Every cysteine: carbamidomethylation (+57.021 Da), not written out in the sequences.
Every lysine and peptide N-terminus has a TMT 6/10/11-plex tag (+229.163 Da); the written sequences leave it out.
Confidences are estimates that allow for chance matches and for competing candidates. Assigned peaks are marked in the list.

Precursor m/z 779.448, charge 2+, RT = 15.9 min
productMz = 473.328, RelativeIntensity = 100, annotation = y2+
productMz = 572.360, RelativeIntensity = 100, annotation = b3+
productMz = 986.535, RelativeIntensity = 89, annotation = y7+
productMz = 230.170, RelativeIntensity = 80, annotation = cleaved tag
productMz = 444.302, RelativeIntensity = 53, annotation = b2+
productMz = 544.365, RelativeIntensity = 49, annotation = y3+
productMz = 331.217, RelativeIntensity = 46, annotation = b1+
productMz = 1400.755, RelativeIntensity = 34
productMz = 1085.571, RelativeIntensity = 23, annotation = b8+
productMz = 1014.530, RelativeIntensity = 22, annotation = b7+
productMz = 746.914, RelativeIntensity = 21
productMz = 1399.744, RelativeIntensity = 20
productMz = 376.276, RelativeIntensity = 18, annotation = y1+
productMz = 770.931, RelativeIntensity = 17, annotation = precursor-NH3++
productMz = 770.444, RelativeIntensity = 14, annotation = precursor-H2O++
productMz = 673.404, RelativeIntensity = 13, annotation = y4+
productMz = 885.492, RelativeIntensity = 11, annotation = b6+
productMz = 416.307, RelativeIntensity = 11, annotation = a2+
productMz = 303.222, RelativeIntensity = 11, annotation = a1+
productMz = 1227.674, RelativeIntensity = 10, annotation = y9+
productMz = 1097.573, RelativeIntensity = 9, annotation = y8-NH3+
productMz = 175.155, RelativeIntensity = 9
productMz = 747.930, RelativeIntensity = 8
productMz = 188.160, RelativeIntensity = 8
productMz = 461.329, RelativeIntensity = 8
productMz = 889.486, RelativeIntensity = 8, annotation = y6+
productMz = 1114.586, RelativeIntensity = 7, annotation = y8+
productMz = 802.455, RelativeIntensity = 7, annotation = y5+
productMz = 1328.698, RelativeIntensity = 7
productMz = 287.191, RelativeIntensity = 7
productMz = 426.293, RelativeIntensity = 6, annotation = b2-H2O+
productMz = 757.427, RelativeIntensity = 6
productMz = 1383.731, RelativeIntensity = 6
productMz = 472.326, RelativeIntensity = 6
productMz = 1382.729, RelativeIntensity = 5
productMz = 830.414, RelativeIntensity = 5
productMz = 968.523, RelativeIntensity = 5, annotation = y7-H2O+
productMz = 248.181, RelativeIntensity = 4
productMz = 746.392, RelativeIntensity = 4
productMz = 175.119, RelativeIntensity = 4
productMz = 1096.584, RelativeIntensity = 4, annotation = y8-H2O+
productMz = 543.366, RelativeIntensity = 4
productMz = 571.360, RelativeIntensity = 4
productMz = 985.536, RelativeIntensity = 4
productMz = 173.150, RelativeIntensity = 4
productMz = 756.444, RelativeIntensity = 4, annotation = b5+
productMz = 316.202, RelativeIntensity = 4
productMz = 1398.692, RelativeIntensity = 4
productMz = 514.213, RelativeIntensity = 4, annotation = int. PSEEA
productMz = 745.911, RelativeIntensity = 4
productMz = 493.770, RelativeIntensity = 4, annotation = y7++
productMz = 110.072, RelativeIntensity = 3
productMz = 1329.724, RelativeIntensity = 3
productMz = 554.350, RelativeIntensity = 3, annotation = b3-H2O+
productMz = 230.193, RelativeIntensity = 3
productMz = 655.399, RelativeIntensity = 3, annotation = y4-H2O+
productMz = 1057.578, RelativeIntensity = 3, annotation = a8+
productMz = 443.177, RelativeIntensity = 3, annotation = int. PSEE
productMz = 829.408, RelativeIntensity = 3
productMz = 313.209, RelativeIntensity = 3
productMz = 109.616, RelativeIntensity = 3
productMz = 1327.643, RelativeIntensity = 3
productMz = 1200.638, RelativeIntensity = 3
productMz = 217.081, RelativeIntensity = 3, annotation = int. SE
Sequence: TLQPSEEAPK 99%
Theoretical neutral mass: 1556.8816 Da
Matched intensity: 78%
Bond coverage: 9 of 9
Protein's organism: Gallus gallus
Residues the ladder does not order: none

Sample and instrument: Taxon: Gallus gallus. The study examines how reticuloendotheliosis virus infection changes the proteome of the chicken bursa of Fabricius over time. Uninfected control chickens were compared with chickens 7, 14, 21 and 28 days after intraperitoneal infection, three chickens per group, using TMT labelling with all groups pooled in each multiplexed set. Recorded for this sample: strain: specific-pathogen-free chicken; material: bursa of Fabricius; fraction: 5. Cleaved with trypsin. Fragmentation was carried out by HCD, with Q Exactive Plus as the instrument.